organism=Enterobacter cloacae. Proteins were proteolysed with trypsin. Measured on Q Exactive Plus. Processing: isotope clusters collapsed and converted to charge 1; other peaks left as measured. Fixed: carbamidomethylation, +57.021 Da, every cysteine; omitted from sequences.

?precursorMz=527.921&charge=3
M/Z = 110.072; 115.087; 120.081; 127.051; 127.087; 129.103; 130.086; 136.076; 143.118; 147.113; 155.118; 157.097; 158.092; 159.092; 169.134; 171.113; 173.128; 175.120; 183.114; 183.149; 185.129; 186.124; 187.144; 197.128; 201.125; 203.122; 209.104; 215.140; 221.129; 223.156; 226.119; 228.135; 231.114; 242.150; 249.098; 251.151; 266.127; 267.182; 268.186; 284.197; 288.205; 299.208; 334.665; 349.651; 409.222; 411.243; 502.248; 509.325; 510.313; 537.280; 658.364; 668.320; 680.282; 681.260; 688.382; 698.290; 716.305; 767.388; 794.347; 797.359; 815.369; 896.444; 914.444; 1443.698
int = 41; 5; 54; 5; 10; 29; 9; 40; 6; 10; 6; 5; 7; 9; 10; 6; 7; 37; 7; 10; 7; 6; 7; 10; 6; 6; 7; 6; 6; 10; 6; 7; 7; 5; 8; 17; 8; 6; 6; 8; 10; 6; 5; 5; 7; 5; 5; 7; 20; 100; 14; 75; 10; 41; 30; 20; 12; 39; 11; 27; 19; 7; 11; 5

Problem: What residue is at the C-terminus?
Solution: Arginine (R).

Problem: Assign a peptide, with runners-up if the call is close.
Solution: QHGYETVVMGASFR
Certainty: very high, 99%

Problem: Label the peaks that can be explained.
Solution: y5 537.280 | y6 668.320 | imm F 120.081 | imm H 110.072 | imm Y 136.076 | y7 767.388 | y1 175.120 | b7-H2O 797.359 | b6-H2O 698.290 | b7 815.369 | b6 716.305 | b8 914.444 | b2 266.127 | b2-NH3 249.098 | b8-H2O 896.444 | y1-NH3 158.092 | TV-H2O internal 183.114 | TV-CO internal 173.128 | y3 409.222 | TV internal 201.125 | y6^2 334.665 | b6-H2O^2 349.651

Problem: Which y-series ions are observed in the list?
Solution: y1, y3, y5, y6 and y7.